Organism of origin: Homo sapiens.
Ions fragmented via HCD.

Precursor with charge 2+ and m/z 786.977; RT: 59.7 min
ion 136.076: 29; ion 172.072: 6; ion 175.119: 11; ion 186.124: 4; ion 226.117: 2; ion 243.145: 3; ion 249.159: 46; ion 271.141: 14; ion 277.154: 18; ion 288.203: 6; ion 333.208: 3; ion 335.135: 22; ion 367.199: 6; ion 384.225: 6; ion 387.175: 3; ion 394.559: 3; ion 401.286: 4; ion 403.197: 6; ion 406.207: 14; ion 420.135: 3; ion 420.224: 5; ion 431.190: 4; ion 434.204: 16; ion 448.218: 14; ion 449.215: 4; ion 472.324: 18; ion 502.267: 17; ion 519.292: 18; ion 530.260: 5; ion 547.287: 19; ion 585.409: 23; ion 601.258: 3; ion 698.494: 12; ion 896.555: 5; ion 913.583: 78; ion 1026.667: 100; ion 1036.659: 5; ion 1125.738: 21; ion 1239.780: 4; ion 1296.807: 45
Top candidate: IYGNVLQSILAIIR
Reliability: high, 99%
Modifications: none | Formula: C73H125N19O19 | Backbone bonds with an ion: 11 of 13 | Organism: Homo sapiens | Residues the ladder does not order: I1-Y2, Q7-S8
Fragment matches: imm. Y (136.076), int. GN (172.072), y(1) (175.119), a(2) (249.159), int. GNV (271.141), b(2) (277.154), y(2) (288.203), int. YGN (335.135), int. GNVL (384.225), y(3) (401.286), a(4) (420.224), b(4)-NH3 (431.190), int. YGNV (434.204), b(4) (448.218), y(4) (472.324), a(5) (519.292), b(5)-NH3 (530.260), b(5) (547.287), y(5) (585.409), y(6) (698.494), y(8)-NH3 (896.555), y(8) (913.583), y(9) (1026.667), y(10) (1125.738), y(11) (1239.780), y(12) (1296.807)